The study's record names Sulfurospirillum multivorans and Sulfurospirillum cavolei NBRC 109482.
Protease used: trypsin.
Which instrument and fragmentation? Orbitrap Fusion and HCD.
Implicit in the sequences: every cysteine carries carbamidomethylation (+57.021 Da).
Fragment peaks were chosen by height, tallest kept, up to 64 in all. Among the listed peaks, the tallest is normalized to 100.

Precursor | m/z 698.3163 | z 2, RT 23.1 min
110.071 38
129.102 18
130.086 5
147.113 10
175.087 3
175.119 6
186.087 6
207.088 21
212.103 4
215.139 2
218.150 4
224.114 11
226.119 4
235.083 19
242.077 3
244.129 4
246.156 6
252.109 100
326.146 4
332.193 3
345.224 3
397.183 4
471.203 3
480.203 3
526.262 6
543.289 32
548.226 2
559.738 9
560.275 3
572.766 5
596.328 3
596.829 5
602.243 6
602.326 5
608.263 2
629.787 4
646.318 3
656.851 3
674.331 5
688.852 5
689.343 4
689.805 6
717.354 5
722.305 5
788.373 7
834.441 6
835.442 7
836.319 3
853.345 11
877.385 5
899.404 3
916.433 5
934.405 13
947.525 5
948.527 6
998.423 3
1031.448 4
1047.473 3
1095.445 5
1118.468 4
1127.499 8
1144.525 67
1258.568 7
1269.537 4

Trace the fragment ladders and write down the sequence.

With a charge of 2+, the precursor at m/z 698.3163 amounts to 1394.618 Da as a neutral molecule.

y ions: C-terminus first, starting mass water plus a proton (19.018):
y1 147.113: +128.095 = K
y2 218.150: +71.037 = A
y3 332.193: +114.043 = N
y5 543.289: +211.096 = a gap that may be N + P (this step gives no order)
y6 674.331: +131.042 = M
y7 788.373: +114.042 = N
y8 916.433: +128.060 = Q
y9 1047.473: +131.040 = M
y10 1144.525: +97.052 = P
y11 1258.568: +114.043 = N
Last y ion to whole peptide (MH+): 137.06 = H

b series (read from the N-terminus; start 1.007, a proton):
b2 252.109: +251.102 = a gap that may be H + N (this step gives no order)
b4 480.203: +228.094 = a gap that may be D + L/I, or E + V, or M + P, or N + N (this step gives no order)
b5 608.263: +128.060 = Q
b6 722.305: +114.042 = N
b7 853.345: +131.040 = M

So far the sequence reads HNPMQNM<gap 211.096>NAK, with masses in place of the unread parts.

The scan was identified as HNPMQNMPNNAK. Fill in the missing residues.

211.096 Da is PN, whose residues add up to 211.096.
Total: 1394.618 Da calculated, 1394.618 Da from the precursor.

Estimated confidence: confident
Fragment ions:
  147.113 y1
  218.150 y2
  332.193 y3
  543.289 y5
  674.331 y6
  788.373 y7
  916.433 y8
  1047.473 y9
  1144.525 y10
  572.766 y10^2
  1258.568 y11
  629.787 y11^2
  252.109 b2
  480.203 b4
  608.263 b5
  722.305 b6
  853.345 b7
  129.102 y1-H2O
  130.086 y1-NH3
  526.262 y5-NH3
  899.404 y8-NH3
  1127.499 y10-NH3
  235.083 b2-NH3
  836.319 b7-NH3
  224.114 a2
  689.805 precursor-NH3^2
  186.087 NA internal
  212.103 NP internal
  326.146 PNN internal
  397.183 PNNA internal
  471.203 NPMQ internal
  602.243 PMQNM internal
  110.071 H immonium